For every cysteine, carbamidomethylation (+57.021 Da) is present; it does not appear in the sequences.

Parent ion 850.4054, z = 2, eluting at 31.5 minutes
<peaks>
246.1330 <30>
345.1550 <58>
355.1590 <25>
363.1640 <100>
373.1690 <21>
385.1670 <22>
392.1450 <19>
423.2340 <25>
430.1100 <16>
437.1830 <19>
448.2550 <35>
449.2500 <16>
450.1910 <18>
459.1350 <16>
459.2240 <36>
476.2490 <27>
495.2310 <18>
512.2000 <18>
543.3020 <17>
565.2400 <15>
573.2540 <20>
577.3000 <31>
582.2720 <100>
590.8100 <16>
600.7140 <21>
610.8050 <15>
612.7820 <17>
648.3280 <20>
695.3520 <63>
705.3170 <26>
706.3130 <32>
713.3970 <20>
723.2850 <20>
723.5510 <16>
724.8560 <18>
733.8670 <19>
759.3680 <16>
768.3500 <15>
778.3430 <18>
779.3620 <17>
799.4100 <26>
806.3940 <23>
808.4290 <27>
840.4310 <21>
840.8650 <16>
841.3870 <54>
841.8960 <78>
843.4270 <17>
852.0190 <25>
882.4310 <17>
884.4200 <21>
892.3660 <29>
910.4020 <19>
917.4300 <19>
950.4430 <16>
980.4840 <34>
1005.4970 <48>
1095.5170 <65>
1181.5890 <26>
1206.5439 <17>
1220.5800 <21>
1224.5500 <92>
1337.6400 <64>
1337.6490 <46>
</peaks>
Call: FSQIEDGDIICFQK - 99%
Molecular formula: C75H114N18O25S | Theoretical neutral mass: 1698.7923 Da | Explained intensity: 49% | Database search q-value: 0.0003 | Neutral mass: 1698.796 Da | Stretches of unproven order: F1-Q3, G7-D8, C11-K14
Explained peaks:
582.2720,y4
695.3520,y5
808.4290,y6
980.4840,y8
1095.5170,y9
1224.5500,y10
612.7820,y10(2+)
1337.6400,y11
363.1640,b3
476.2490,b4
892.3660,b8
565.2400,y4-17
1206.5439,y10-18
768.3500,y13-17(2+)
345.1550,b3-18
459.2240,b4-17
448.2550,a4
841.3870,prec-18(2+)
841.8960,prec-17(2+)

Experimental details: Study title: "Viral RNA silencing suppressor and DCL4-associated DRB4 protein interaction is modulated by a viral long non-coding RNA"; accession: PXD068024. Sample from Nicotiana benthamiana. Recorded for this sample: material: leaf; treatment: TurboID-EYFP-p14 (bait); extract: streptavidin enrichment of biotinylated proteins; dose: 200 µM biotin; time: 40 h post-infiltration plus 6 h biotin; method: timsTOF Pro 2, DDA. Digest: trypsin.